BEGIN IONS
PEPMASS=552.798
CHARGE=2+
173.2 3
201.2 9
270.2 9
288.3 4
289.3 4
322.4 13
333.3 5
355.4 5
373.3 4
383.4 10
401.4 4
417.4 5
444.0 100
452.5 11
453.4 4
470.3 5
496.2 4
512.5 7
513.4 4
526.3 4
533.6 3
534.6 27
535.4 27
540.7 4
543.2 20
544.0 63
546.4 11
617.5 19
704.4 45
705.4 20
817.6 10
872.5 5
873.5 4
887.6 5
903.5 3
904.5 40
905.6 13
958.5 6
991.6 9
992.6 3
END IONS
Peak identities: 289.3: y3 +AAK, 417.4: y4 +Q, 546.4: y5 +E, 617.5: y6 +A, 704.4: y7 +S, 817.6: y8 +L, 904.5: y9 +S, 991.6: y10 +S, 201.2: b2 +IS, 288.3: b3 +S, 401.4: b4 +L, 958.5: b10, 444.0: y9-H2O 2+, 270.2: b3-H2O, 383.4: b4-H2O, 470.3: b5-H2O, 173.2: a2, 373.3: a4, 544.0: parent-H2O 2+, 705.4: y7 isotope, 905.6: y9 isotope, 992.6: y10 isotope
Shortlist:
* ISSLSAEQAAK, near certain
Molecular formula: C46H81N13O18
Monoisotopic mass: 1103.5823 Da
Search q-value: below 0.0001
Neutral mass: 1103.581 Da
Order taken from the database: none

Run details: The study's record names Bathymodiolus thermophilus and Bathymodiolus azoricus. Sample conditions: material: gill tissue. The enzyme used for digestion was trypsin. Fragment masses are of low resolution, good to about 0.5 m/z.